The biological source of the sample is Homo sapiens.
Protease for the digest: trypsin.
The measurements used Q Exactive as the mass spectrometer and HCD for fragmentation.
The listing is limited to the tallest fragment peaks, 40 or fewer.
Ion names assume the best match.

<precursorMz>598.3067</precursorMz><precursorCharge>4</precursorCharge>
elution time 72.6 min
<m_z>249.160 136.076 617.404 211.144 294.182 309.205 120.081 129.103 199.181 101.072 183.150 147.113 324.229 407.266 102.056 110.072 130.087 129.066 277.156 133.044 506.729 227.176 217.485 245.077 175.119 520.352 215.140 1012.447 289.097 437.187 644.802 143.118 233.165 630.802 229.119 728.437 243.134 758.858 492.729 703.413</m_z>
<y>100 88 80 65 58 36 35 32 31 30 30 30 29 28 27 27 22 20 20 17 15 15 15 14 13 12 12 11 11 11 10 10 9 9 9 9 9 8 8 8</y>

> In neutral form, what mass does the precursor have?
(m/z − 1.00728) × 4 = 2389.198 Da.

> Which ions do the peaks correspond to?
y(1): 147.113
y(2): 294.182
y(3): 407.266
y(4): 520.352
y(5): 617.404
y(5)(2+): 309.205
b(2): 277.156
b(3): 437.187
b(9)(2+): 644.802
b(11)(2+): 758.858
y(1)-H2O: 129.103
y(1)-NH3: 130.087
y(6)-NH3: 728.437
a(2): 249.160
internal PL-CO: 183.150
internal II-CO: 199.181
internal PL: 211.144
internal II: 227.176
internal ID: 229.119
internal DE: 245.077
internal C[Carbamidomethyl]Q: 289.097
internal PLI: 324.229
immonium Q: 101.072
immonium E: 102.056
immonium H: 110.072
immonium F: 120.081
immonium C(cam): 133.044
immonium Y: 136.076

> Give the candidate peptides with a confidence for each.
YIC[Carbamidomethyl]QK[GG]C[Carbamidomethyl]HAIIDEQPLIFK (99%)

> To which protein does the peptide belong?
LIM and senescent cell antigen-like-containing domain protein 1 (LIMS1, P48059), residues 133 to 150; number of other genes with the same peptide: 1.

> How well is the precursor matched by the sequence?
We calculate m/z 598.3053, so the error is +2.3 ppm.

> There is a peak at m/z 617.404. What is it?
It is y(5) at m/z 617.404: the last 5 residues (PLIFK), charge 1+.

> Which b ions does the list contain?
b2, b3, b9 and b11.